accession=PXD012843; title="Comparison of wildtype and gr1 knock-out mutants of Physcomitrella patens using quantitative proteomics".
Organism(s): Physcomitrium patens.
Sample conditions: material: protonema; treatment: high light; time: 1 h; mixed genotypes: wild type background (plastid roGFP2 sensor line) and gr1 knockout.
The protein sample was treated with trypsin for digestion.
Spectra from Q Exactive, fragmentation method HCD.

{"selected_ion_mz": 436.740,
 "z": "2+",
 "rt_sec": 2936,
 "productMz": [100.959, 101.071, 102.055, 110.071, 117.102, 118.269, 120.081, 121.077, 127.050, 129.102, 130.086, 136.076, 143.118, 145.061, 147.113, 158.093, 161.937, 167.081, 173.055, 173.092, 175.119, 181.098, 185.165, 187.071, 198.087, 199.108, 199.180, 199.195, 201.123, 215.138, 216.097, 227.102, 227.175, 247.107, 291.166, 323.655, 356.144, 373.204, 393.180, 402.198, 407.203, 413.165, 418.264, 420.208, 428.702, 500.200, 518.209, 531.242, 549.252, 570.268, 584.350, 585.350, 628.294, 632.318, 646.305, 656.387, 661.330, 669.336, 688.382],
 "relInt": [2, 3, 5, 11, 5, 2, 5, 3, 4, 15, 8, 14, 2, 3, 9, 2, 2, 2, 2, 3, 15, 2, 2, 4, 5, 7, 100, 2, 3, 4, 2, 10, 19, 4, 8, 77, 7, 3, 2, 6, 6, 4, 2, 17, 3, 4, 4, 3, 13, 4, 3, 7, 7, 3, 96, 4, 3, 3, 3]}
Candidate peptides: {"LIPEEGSK": "confident"}
Modifications: none
Backbone bonds with an ion: 5 of 7
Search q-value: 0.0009
Organism: Physcomitrium patens
Neutral mass: 871.465 Da
Order taken from the database: G6-S7
Peak annotations: 147.11: y1+ +K, 291.17: y3+ +GS, 420.21: y4+ +E, 549.25: y5+ +E, 646.31: y6+ +P, 323.66: y6++, 227.18: b2+ +LI, 129.10: y1-H2O+, 130.09: y1-NH3+, 402.20: y4-H2O+, 531.24: y5-H2O+, 628.29: y6-H2O+, 199.18: a2+, 127.05: internal GS-H2O, 145.06: internal GS, 187.07: internal EG, 199.11: internal PE-CO, 227.10: internal PE, 356.14: internal PEE, 413.17: internal PEEG, 500.20: internal PEEGS, 102.06: immonium E